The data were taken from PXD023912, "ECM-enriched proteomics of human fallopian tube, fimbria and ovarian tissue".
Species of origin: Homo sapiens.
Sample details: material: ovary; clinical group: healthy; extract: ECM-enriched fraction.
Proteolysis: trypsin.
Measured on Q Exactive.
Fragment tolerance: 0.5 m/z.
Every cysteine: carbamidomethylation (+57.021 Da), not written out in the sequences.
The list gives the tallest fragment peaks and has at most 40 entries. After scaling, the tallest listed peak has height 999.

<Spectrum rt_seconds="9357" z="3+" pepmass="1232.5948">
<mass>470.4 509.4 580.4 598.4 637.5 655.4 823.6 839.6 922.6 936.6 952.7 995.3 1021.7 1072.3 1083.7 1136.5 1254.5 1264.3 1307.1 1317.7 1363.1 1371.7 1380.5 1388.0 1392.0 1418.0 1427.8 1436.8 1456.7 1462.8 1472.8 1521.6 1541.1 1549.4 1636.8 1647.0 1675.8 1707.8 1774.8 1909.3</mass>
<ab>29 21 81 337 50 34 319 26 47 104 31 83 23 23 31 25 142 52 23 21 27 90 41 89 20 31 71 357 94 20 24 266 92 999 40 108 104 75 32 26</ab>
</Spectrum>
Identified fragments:
823.6,y7
936.6,y8
1083.7,y9
1317.7,y11
1636.8,y14
1072.3,y20++
1254.5,y24++
1388.0,y27++
1472.8,y29++
1521.6,y30++
1675.8,y34++
655.4,b8
922.6,b11
1456.7,b17
1307.1,b29++
1436.8,b31++
1647.0,b35++
637.5,b8-H2O
1021.7,b24-H2O++
580.4,b7-H2O or y5-H2O
598.4,y5 or b7
995.3,b23++ or y18++
1371.7,a16 or b30-H2O++
1541.1,b33-H2O++ or y31-H2O++
1549.4,y31++ or b33++
Plausible peptides:
1. TGDAGPVGPP(ox)GPP(ox)GPP(ox)GPPGPPSAGFDFSFLPQPPQEK - doubtful
Neutral mass: 3694.763 Da